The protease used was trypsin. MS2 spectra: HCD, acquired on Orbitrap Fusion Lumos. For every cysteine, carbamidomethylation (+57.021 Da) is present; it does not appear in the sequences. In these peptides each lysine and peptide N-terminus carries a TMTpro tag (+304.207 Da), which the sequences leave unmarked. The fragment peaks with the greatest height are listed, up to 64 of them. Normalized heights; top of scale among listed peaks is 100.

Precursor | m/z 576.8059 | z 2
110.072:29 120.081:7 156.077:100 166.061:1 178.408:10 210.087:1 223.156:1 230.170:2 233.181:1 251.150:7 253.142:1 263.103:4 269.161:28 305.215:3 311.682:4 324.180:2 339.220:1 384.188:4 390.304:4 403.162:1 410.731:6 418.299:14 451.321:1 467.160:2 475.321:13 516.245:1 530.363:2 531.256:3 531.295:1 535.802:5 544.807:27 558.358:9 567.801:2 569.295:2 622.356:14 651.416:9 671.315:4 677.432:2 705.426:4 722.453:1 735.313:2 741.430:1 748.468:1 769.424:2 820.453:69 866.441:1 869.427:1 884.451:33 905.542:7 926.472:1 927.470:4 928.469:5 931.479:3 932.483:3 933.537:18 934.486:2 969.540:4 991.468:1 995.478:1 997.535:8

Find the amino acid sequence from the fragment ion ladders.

With a charge of 2+, the precursor at m/z 576.8059 amounts to 1151.597 Da as a neutral molecule.

y ions read from the C-terminal end; the starting point is water plus a proton (19.018):
y1 156.077: +137.059 = H
y2 269.161: +113.084 = L/I
y3 384.188: +115.027 = D
y4 531.256: +147.068 = F
y6 735.313: +204.057 = a gap consistent with G + M(+15.99)
From the last y ion to the whole peptide (MH+): 417.29 = L/I with the terminal +304.21

b ions read from the N-terminal end; the starting point is a proton (1.007):
b1 418.299: +417.292 = L/I with the terminal +304.21
b2 475.321: +57.022 = G
b3 622.356: +147.035 = M(+15.99)
b4 769.424: +147.068 = F
b5 884.451: +115.027 = D
b6 997.535: +113.084 = L/I
Final b -> MH+ less water: 137.06 = H

LGM[Oxidation]FDLH, calculated mass 1151.597 Da, is the peptide that was matched. Caveat: nothing in these steps tells L from I.

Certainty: secure, 99%
Interpreted peaks:
| m/z | ion |
|---|---|
| 110.072 | immonium H |
| 120.081 | immonium F |
| 156.077 | y1 |
| 251.150 | y2-H2O |
| 263.103 | int(FD) |
| 269.161 | y2 |
| 305.215 | tag ion |
| 384.188 | y3 |
| 390.304 | a1 |
| 418.299 | b1 |
| 467.160 | int(GM[Oxidation]FD) |
| 475.321 | b2 |
| 531.256 | y4 |
| 544.807 | precursor-CH4SO++ |
| 558.358 | b3-CH4SO |
| 567.801 | precursor-H2O++ |
| 622.356 | b3 |
| 671.315 | y6-CH4SO |
| 705.426 | b4-CH4SO |
| 735.313 | y6 |
| 741.430 | a4 |
| 769.424 | b4 |
| 820.453 | b5-CH4SO |
| 866.441 | b5-H2O |
| 884.451 | b5 |
| 933.537 | b6-CH4SO |
| 969.540 | a6 |
| 997.535 | b6 |